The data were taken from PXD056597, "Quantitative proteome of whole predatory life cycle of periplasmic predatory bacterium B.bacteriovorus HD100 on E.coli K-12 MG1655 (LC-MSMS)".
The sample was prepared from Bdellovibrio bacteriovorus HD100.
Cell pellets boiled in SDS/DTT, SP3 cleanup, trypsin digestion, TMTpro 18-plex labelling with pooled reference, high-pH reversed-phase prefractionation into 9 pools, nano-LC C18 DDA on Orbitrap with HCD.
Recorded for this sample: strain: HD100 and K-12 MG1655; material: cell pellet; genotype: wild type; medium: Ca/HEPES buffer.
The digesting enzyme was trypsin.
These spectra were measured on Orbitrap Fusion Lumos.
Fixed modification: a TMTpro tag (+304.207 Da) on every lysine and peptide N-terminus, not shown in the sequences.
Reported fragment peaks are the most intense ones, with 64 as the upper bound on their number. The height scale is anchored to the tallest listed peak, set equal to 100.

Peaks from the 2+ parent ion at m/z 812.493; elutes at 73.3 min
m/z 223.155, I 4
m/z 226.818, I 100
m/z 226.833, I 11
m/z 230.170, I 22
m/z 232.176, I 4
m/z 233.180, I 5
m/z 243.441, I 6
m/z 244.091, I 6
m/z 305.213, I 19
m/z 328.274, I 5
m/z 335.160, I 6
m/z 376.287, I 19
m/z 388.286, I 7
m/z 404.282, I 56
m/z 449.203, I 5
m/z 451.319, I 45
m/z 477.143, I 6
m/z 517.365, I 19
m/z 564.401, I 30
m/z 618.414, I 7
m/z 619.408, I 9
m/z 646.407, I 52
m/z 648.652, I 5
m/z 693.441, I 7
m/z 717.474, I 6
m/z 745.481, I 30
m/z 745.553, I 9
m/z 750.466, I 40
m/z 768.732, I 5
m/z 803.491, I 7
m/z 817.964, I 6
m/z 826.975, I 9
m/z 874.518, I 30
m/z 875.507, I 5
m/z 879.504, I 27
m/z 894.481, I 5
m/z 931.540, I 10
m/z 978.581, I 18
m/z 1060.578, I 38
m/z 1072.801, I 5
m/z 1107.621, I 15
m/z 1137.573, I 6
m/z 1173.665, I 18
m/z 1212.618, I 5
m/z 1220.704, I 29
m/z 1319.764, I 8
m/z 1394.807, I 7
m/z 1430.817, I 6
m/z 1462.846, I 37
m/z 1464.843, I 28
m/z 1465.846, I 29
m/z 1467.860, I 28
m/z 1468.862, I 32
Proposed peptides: {"VLEVEGELK": "secure, 99%"}
Elemental formula: C61[13C]14H128N12[15N]4O22; Matched intensity: 54%; Cleavages seen: 8 of 8
Identified fragments:
* 305.213 = intact tag
* 376.287 = a1
* 404.282 = b1
* 451.319 = y1
* 517.365 = b2
* 564.401 = y2
* 618.414 = a3
* 646.407 = b3
* 693.441 = y3
* 745.481 = b4
* 750.466 = y4
* 803.491 = precursor-H2O^2+
* 874.518 = b5
* 879.504 = y5
* 931.540 = b6
* 978.581 = y6
* 1060.578 = b7
* 1107.621 = y7
* 1173.665 = b8
* 1220.704 = y8